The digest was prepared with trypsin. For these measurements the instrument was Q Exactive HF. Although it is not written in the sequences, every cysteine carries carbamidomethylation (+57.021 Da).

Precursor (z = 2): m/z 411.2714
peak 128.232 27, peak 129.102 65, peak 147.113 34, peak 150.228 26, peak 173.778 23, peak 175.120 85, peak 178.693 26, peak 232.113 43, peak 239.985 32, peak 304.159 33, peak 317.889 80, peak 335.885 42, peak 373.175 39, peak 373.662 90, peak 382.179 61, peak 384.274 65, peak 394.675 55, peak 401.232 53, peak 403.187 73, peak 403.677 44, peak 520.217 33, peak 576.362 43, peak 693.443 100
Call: KPRPPVK
Confidence: 90%
Modified residues: none
Monoisotopic mass: 820.5283 Da
Intensity explained: 21%
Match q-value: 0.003
Annotated peaks: 129.102 -> y1-H2O | 147.113 -> y1 | 576.362 -> b5 | 693.443 -> y6